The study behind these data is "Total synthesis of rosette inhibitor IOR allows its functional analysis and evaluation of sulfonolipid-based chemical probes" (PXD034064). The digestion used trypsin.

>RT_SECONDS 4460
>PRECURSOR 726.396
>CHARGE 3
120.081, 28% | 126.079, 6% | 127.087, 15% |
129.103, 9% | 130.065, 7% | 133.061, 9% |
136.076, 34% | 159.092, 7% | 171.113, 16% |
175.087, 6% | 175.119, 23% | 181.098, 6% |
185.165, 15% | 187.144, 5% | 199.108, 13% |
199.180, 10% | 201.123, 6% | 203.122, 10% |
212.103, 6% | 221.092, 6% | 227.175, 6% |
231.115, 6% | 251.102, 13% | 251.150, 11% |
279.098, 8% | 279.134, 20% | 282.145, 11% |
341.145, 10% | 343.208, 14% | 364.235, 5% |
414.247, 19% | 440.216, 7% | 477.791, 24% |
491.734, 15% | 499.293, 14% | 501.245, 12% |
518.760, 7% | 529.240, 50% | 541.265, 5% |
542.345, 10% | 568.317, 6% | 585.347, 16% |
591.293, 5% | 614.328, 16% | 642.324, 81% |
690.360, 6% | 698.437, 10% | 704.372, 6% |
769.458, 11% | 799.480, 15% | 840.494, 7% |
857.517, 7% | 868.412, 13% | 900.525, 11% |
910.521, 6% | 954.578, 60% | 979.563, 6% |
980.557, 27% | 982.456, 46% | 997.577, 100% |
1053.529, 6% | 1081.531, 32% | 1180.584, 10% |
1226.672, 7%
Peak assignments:
y1 +R	175.119
y3 +PA	343.208
y4 +A	414.247
y5 +K[Carbamyl]	585.347
y6 +L	698.437
y7 +T	799.480
y8 +T	900.525
y9 +P	997.577
y9++	499.293
b2 +DY	279.098
b4 +LH	529.240
b5 +L	642.324
b7 +PE	868.412
b8 +N	982.456
b8++	491.734
b9 +V	1081.531
b9++	541.265
y5-NH3	568.317
y9-H2O	979.563
y9-NH3	980.557
a2	251.102
a4	501.245
a5	614.328
a9	1053.529
internal-PT-CO	171.113
internal-PT-H2O	181.098
internal-PT	199.108
internal-LH	251.150
internal-PEN	341.145
internal-LHL	364.235
internal-PENV	440.216
immonium Y	136.076
Rank 1: DYLHLPENVVPTTLK[Carbamyl]APAR
ID confidence: 0.90
Also possible: none in contention
Modifications: carbamylation on K15
Share of listed intensity explained: 65%
Backbone bonds with an ion: 14 of 18
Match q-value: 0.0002
Organism: Salpingoeca rosetta
Order not fixed by the main ion series: D1-Y2, L3-H4, P6-E7, P17-A18